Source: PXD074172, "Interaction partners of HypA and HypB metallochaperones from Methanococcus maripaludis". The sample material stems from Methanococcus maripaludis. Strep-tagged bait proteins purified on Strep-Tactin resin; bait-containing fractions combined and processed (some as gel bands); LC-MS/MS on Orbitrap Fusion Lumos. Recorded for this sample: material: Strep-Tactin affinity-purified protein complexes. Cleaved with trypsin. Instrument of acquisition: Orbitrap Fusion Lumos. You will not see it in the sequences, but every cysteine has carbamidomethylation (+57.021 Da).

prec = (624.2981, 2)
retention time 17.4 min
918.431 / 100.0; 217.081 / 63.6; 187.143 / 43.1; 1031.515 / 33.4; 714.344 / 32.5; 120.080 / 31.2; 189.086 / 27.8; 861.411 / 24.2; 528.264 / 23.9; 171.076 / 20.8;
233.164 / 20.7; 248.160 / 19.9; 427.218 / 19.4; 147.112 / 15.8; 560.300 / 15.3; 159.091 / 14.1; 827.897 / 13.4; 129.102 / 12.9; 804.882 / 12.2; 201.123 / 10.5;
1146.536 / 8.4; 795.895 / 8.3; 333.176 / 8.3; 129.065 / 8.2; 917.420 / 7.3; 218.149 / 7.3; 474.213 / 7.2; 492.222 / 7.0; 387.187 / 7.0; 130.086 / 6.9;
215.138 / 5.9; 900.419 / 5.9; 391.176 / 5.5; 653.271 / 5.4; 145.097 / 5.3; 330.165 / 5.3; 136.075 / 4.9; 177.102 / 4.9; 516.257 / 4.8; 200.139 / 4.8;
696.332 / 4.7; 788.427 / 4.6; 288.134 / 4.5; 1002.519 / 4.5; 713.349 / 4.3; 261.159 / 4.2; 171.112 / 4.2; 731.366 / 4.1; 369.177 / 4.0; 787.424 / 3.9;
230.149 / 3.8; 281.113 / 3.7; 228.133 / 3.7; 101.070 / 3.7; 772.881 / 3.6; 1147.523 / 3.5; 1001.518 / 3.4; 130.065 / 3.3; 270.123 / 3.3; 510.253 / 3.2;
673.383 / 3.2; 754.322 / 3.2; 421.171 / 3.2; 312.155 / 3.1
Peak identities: none
Top hit: not identified
Neutral mass: 1246.582 Da